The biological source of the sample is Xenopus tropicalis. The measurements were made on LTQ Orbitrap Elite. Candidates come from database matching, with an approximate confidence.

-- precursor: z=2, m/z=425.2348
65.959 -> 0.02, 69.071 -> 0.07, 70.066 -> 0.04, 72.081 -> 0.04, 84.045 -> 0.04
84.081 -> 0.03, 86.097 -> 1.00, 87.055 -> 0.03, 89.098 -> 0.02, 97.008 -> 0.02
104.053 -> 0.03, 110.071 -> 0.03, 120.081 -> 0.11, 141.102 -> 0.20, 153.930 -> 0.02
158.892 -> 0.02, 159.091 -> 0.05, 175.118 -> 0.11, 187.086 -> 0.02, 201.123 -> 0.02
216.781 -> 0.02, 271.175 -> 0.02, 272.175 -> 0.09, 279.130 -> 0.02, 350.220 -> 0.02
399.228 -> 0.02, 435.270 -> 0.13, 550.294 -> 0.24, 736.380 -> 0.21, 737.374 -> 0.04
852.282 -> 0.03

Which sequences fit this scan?
1. IIS(+79.97)ALPR (prob. 95%)

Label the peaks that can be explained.
immonium P at 70.066 | immonium L/I at 86.097 | y1 at 175.118 | y2 at 272.175 | y6 at 736.380 | y6+i at 737.374

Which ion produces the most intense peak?
m/z 86.097 represents immonium L/I, namely the immonium ion of leucine or isoleucine.